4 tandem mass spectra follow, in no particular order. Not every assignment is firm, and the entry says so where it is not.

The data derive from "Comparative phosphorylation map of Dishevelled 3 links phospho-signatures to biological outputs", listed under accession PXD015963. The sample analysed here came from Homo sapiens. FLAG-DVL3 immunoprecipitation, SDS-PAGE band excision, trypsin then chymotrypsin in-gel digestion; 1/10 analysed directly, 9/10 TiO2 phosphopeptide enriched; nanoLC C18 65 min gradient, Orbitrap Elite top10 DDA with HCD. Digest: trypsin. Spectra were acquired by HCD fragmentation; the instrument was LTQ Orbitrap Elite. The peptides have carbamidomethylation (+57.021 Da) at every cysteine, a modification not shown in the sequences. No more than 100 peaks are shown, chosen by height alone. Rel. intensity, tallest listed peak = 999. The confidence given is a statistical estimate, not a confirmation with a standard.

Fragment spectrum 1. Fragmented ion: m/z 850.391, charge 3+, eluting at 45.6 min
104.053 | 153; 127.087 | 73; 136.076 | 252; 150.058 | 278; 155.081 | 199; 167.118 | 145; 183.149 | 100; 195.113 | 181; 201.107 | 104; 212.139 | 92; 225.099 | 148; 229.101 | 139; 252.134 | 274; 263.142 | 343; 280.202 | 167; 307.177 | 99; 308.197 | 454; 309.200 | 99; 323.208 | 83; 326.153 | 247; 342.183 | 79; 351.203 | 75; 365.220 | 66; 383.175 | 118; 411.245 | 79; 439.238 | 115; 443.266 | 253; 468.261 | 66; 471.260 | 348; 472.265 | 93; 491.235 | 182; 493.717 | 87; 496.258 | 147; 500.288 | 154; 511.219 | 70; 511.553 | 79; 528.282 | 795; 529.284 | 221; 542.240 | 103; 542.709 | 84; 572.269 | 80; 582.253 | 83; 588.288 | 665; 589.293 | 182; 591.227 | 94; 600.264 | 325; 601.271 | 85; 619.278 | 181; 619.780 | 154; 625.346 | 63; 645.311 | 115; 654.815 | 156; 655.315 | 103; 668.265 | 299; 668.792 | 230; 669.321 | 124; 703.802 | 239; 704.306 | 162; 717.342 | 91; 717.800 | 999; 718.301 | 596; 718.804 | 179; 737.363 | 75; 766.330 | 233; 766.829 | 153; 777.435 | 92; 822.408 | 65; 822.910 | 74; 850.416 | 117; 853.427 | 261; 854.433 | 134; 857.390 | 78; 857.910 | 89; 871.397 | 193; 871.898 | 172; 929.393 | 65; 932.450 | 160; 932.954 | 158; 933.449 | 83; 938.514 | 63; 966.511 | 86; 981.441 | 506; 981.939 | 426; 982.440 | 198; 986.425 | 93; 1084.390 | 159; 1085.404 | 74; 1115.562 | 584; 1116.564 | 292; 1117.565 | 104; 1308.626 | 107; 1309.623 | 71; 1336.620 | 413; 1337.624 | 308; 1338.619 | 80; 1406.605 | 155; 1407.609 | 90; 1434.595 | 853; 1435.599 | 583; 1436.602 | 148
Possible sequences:
#1 SHHTHPS(ph)YGPPGVPPLYGPPMLM | 0.99
Formula: C114H166N29O32PS2 | Stretches of unproven order: S1-H2, H3-H5, P6-G9, P11-G12, P15-L16, P20-M21
Peak annotations: 104.053 is imm M; 127.087 is GP-CO internal; 136.076 is imm Y; 150.058 is y1; 155.081 is GP internal; 167.118 is PP-CO internal; 195.113 is PP internal; 201.107 is PM-CO internal; 225.099 is b2; 229.101 is PM internal; 252.134 is GPP internal; 263.142 is y2; 308.197 is PPL internal; 309.200 is PPL internal isotope; 326.153 is PPM internal; 342.183 is PML internal; 351.203 is PPGV internal; 383.175 is GPPM internal; 439.238 is PPML internal; 471.260 is PPLY internal; 472.265 is PPLY internal isotope; 491.235 is y4; 493.717 is b9-H3PO4 2+; 528.282 is PPLYG internal; 529.284 is PPLYG internal isotope; 542.240 is b10-H3PO4 2+; 542.709 is b9 2+; 572.269 is a5; 582.253 is b5-H2O; 588.288 is y5; 589.293 is y5 isotope; 591.227 is b10 2+; 600.264 is b5; 601.271 is b5 isotope; 619.278 is b12-H3PO4 2+; 619.780 is b12-H3PO4 2+ isotope; 645.311 is y6; 668.265 is b12 2+; 717.342 is b14-H3PO4 2+; 717.800 is b13 2+; 718.301 is b13 2+ isotope; 718.804 is b13 2+ 2nd isotope; 766.330 is b14 2+; 766.829 is b14 2+ isotope; 822.408 is b16-H3PO4 2+; 822.910 is b16-H3PO4 2+ isotope; 871.397 is b16 2+; 871.898 is b16 2+ isotope; 929.393 is b8-H3PO4; 932.450 is b18-H3PO4 2+; 932.954 is b18-H3PO4 2+ isotope; 933.449 is b18-H3PO4 2+ 2nd isotope; 981.441 is b18 2+; 981.939 is b18 2+ isotope; 982.440 is b18 2+ 2nd isotope; 986.425 is b9-H3PO4; 1084.390 is b9; 1115.562 is y10; 1116.564 is y10 isotope; 1117.565 is y10 2nd isotope; 1336.620 is b13-H3PO4; 1337.624 is b13-H3PO4 isotope; 1338.619 is b13-H3PO4 2nd isotope; 1406.605 is a13; 1407.609 is a13 isotope; 1434.595 is b13; 1435.599 is b13 isotope; 1436.602 is b13 2nd isotope

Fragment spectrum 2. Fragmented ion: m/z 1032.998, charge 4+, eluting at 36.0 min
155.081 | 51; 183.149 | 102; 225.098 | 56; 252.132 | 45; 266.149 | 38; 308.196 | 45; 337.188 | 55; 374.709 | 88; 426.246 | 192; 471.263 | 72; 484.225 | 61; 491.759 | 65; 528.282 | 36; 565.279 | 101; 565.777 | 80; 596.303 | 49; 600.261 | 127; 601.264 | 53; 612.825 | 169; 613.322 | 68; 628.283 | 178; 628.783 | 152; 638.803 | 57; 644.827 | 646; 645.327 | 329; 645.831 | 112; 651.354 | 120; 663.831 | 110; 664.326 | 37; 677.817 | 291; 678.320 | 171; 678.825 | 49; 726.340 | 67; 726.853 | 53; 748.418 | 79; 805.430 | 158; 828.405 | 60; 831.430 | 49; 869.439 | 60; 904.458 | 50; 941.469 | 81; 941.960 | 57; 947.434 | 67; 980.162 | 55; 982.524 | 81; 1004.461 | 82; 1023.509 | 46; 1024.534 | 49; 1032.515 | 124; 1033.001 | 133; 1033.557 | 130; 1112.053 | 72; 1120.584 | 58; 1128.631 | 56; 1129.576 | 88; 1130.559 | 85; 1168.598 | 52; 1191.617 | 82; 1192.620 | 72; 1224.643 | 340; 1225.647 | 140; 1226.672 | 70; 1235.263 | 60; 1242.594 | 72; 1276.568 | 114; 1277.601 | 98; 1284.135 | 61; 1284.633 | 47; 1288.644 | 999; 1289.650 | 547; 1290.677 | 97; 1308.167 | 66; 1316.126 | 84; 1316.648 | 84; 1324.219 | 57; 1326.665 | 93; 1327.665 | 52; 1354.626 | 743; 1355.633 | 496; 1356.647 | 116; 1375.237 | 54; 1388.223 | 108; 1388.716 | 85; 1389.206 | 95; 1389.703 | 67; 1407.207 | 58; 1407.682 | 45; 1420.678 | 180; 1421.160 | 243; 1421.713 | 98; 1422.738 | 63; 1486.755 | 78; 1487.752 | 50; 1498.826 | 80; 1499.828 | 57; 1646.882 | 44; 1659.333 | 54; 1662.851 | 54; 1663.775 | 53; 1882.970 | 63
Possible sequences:
#1 SHHTHPSYGPPGVPPLY(ph)GPPMLMMPPPPAAMGPPGAPPGR via the M+1 peak | 0.60
Peak annotations: 225.098 is b2; 252.132 is GPP internal; 266.149 is PPA internal; 308.196 is PPL internal; 337.188 is PPAA internal; 374.709 is y8 2+; 426.246 is y4; 565.279 is PPPAAM internal; 600.261 is b5; 601.264 is b5 isotope; 628.283 is b12 2+; 628.783 is b12 2+ isotope; 651.354 is y7; 677.817 is b13 2+; 678.320 is b13 2+ isotope; 678.825 is b13 2+ 2nd isotope; 726.340 is b14 2+; 805.430 is y9; 1354.626 is b13; 1355.633 is b13 isotope; 1356.647 is b13 2nd isotope

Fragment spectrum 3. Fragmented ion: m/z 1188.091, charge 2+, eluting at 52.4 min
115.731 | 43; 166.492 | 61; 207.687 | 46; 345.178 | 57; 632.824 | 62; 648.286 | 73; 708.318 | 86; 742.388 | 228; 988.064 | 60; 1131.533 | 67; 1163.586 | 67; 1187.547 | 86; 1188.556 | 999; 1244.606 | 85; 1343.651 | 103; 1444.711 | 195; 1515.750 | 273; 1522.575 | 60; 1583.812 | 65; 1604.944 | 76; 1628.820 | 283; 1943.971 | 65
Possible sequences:
#1 SSVASTDVLATVLEEMPPFPER | 0.90
Formula: C104H167N25O36S | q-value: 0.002 | Stretches of unproven order: S1-A4, T6-D7, E14-M16, P17-R22
Peak annotations: 345.178 is b4; 648.286 is b7; 742.388 is y6; 1131.533 is y9; 1244.606 is y10; 1343.651 is y11; 1444.711 is y12; 1515.750 is y13; 1628.820 is y14; 1943.971 is y17

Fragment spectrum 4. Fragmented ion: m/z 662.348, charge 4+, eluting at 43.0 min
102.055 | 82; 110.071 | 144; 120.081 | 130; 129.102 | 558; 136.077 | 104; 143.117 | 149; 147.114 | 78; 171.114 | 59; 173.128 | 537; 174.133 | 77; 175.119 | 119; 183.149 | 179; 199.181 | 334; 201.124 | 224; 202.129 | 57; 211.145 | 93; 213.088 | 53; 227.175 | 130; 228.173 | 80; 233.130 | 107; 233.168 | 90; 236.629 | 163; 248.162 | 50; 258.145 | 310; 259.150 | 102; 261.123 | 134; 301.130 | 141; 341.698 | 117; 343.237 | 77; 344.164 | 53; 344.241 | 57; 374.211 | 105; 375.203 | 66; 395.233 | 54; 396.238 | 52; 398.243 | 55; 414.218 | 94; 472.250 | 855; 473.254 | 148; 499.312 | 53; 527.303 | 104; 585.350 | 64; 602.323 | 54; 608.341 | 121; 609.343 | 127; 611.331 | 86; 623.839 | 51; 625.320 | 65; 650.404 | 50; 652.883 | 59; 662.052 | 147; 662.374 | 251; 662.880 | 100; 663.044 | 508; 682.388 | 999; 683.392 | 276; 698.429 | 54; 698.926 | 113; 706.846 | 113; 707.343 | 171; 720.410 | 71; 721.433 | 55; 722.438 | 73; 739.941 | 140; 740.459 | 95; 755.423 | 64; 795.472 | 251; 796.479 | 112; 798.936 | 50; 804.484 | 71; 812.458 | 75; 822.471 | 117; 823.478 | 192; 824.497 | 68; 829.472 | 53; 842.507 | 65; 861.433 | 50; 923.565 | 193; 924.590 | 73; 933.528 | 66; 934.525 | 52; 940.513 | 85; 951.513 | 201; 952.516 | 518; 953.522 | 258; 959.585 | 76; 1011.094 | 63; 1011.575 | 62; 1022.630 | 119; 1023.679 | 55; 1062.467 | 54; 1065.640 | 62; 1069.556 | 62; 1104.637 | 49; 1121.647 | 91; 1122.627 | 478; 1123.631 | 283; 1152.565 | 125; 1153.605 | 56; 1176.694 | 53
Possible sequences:
#1 IIYHLDGQET(ph)PYLVKLPLPAER via the M+1 peak | 0.99
Formula: C120H190N29O36P | Stretches of unproven order: Y3-H4, L5-T10, P11-L13, P17-L18, A20-E21
Peak annotations: 102.055 is imm E; 110.071 is imm H; 136.077 is imm Y; 175.119 is y1; 199.181 is a2; 227.175 is b2; 236.629 is y4 2+; 341.698 is y6 2+; 375.203 is y3; 398.243 is y7 2+; 472.250 is y4; 473.254 is y4 isotope; 527.303 is b4; 625.320 is b11-H3PO4 2+; 682.388 is y6; 683.392 is y6 isotope; 698.429 is y12 2+; 698.926 is y12 2+ isotope; 706.846 is b12-H3PO4 2+; 707.343 is b12-H3PO4 2+ isotope; 739.941 is y13-H3PO4 2+; 795.472 is y7; 796.479 is y7 isotope; 923.565 is y8; 1022.630 is y9; 1122.627 is b20-H3PO4 2+; 1152.565 is b10-H3PO4